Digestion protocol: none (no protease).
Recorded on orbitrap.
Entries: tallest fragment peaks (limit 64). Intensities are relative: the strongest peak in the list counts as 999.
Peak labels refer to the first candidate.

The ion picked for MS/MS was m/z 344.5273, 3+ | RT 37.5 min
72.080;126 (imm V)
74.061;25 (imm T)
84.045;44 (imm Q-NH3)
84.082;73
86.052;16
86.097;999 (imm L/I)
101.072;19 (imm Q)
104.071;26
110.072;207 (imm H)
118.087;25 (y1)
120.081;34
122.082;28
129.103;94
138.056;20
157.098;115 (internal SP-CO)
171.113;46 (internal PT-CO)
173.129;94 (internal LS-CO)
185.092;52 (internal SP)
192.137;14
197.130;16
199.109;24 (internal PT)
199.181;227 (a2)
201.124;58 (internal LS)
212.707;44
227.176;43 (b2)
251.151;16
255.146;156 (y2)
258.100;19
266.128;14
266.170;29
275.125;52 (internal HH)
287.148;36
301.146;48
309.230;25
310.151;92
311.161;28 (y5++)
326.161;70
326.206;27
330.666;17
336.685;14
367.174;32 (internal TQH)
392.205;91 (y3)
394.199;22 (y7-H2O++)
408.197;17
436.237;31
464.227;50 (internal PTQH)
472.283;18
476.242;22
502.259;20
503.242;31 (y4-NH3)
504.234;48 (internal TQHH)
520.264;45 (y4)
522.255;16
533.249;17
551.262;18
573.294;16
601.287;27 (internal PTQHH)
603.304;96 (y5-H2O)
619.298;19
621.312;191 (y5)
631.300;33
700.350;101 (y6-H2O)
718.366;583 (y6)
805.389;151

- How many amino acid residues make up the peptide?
  Length: 9 residues.

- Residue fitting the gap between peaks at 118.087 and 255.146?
  The spacing of 137.059 matches histidine (H), whose residue mass is 137.059.

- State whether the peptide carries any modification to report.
  No, nothing to report.

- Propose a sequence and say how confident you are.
  LLSPTQHHV (99%)

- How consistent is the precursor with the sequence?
  Calculation gives m/z 344.5259, hence an error of +4.0 ppm.

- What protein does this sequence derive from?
  Nuclear pore complex protein Nup88 (NUP88, Q99567), residues 115 to 123.

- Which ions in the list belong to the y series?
  y1, y2, y3, y4, y5 and y6.